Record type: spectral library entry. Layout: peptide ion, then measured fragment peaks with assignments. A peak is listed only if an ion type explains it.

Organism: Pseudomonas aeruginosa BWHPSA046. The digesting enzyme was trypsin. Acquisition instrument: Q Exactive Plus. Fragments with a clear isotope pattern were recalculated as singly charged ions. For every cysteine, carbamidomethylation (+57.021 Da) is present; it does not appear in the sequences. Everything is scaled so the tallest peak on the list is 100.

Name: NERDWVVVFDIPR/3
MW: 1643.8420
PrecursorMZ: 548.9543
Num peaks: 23
120.081 27 imm F
159.092 8 imm W
171.149 16 int(VV-CO)
175.119 19 y1
199.144 8 int(VV)
219.148 3 int(VF-CO)
247.143 3 int(VF)
250.646 7 y4(2+)
255.145 10 y2-NH3
263.104 3 int(FD)
272.172 17 y2
362.171 3 int(VFD)
385.256 59 y3
500.284 45 y4
515.222 15 b4
647.350 100 y5
701.300 34 b5
746.420 63 y6
772.376 47 a6
800.368 95 b6
845.488 25 y7
871.446 13 a7
899.433 61 b7
Certainty: 99%

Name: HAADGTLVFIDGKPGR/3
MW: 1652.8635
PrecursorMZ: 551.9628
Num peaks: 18
120.081 100 imm F
175.119 24 y1
181.108 12 a2
209.103 20 b2
257.659 12 y5(2+)
315.172 10 y6(2+)
329.193 26 y3
514.309 67 y5
535.220 11 b6-H2O
629.336 76 y6
648.313 16 b7-H2O
666.316 86 b7
742.419 61 y7
765.393 54 b8
889.490 34 y8
890.491 36 y8 iso1
912.461 27 b9
988.560 17 y9
Certainty: 99%

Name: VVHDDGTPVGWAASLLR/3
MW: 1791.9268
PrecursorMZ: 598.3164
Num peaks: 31
159.092 61 imm W
169.133 16 int(PV-CO)
173.128 8 int(SL-CO)
175.119 22 y1
197.128 7 int(PV)
201.124 8 int(SL)
216.114 12 int(GW-CO)
244.108 15 int(GW)
254.149 7 int(PVG)
271.175 6 y2-NH3
288.204 6 y2
336.203 7 b3
401.289 4 y3
488.319 36 y4
559.356 92 y5
566.259 9 b5
623.278 6 b6
630.393 100 y6
696.329 7 a7
706.315 47 b7-H2O
724.325 77 b7
799.446 10 y7-NH3
803.371 11 b8-H2O
816.475 26 y7
821.380 13 b8
873.494 100 y8
892.455 5 a9
920.447 18 b9
972.565 8 y9
977.468 48 b10
1069.619 7 y10
Certainty: 99%

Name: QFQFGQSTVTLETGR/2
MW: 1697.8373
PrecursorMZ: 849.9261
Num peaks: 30
120.081 32 imm F
175.119 15 y1
201.124 5 int(TV)
232.141 5 y2
248.139 19 a2
258.126 15 b2-H2O
259.108 12 b2-NH3
276.134 20 b2
333.155 12 int(QFG)
333.189 12 y3
386.181 12 b3-H2O
387.166 50 b3-NH3
404.190 19 b3
462.231 18 y4
534.238 7 b4-NH3
575.318 13 y5
591.256 5 b5-NH3
676.362 37 y6
775.440 15 y7
876.476 20 y8
963.508 53 y9
1074.529 6 y10-NH3
1091.564 23 y10
1130.593 5 y11-H2O
1131.570 7 y11-NH3
1148.591 100 y11
1295.662 74 y12
1405.710 14 y13-H2O
1406.690 5 y13-NH3
1423.729 16 y13
Certainty: 99%